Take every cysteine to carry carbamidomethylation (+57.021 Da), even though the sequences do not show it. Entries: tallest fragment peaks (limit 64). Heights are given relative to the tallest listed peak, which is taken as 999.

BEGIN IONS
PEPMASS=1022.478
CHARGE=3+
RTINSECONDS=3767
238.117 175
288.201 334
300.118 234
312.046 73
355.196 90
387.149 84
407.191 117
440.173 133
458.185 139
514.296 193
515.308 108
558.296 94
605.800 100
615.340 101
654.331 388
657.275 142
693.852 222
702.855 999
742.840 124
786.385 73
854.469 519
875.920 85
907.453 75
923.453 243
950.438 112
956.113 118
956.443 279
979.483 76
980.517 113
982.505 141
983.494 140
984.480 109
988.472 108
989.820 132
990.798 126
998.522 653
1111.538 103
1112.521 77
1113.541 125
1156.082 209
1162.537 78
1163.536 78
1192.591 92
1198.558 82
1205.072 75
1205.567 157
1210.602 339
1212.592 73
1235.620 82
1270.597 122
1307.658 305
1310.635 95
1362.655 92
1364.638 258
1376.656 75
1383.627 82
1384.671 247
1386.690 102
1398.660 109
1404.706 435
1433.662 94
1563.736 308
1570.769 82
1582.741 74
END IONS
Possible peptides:
1. AQPSDSAPEKGNKSPS[+79.9663]PPPDGSPAATPEIR (toss-up, 55%)
2. AQPSDSAPEKGNKS[+79.9663]PSPPPDGSPAATPEIR (long shot, 35%)
These differ only in where the modification sits.
Neutral mass: 3064.412 Da
Assigned peaks, assuming the first:
288.201 → y(2)
300.118 → int. PSD
355.196 → int. PEK
387.149 → int. PSDS
407.191 → int. PPPD
458.185 → int. PSDSA
514.296 → y(4)
605.800 → y(12)^2
615.340 → y(5)
654.331 → y(13)^2
657.275 → b(7)
693.852 → y(14)-18^2
702.855 → y(14)^2
854.469 → y(8)
956.113 → y(28)^3
956.443 → y(28)^3+i
980.517 → y(10)-18
989.820 → prec-98^3
998.522 → y(10)
1113.541 → y(11)
1156.082 → y(23)-98^2
1192.591 → y(12)-18
1205.072 → y(23)^2
1205.567 → y(23)^2+i
1210.602 → y(12)
1307.658 → y(13)
1310.635 → b(13)
1384.671 → y(28)-98^2
1386.690 → y(14)-18
1404.706 → y(14)
1433.662 → y(28)^2
1563.736 → b(16)-98
1570.769 → y(16)-98

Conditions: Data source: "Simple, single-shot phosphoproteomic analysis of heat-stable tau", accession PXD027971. The study covers Macaca mulatta and Rattus norvegicus. Heat-stable (boiled, high salt, beta-mercaptoethanol) brain lysate; DTT or TCEP reduction, iodoacetamide alkylation, trypsin digestion, C18 desalting; total or TiO2-enriched phosphopeptides; nanoAcquity C18 140 min gradient, Q Exactive Plus, top-20 DDA HCD. The peptides come from proteins digested with trypsin.